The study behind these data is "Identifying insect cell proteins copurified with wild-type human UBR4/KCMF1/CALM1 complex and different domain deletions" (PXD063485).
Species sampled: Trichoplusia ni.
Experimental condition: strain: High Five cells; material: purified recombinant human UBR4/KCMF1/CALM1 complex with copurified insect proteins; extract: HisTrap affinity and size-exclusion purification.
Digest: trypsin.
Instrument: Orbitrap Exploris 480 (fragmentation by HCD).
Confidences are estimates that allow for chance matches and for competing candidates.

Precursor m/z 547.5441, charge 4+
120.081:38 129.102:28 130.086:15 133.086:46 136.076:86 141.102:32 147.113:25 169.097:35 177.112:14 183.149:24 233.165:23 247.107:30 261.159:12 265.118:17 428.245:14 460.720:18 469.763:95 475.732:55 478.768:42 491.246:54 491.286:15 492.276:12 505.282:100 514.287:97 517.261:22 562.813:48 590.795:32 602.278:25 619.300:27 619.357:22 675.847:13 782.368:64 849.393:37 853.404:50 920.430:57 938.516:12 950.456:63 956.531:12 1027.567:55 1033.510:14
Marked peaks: b9-18^2+ = 505.282 | b9^2+ = 514.287 | b8-18^2+ = 469.763 | Imm-Y = 136.076 | y7 = 782.368 | y9 = 950.456 | b9 = 1027.567 | y9^2+ = 475.732 | y5 = 491.246 | y8 = 853.404 | b10^2+ = 562.813 | b8^2+ = 478.768 | Imm-F = 120.081 | internal AP = 169.097 | internal AP-28 = 141.102 | y1-18 = 129.102 | y6 = 619.300 | y1 = 147.113 | y6-17 = 602.278 | b11^2+ = 619.357 | y1-17 = 130.086 | b7^2+ = 428.245 | b8-18 = 938.516 | b8 = 956.531
Suggested sequence: FHRSITLTAPLPAYQGGTEK (very strong)
PTMs: none
Formula: C99H155N27O29
Theoretical neutral mass: 2186.1484 Da
Precursor mass error: -0.5 ppm
Explained intensity: 74%
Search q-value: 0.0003
Taxon: Trichoplusia ni
Measured neutral mass: 2186.147 Da
Order taken from the database: F1-L7, G16-E19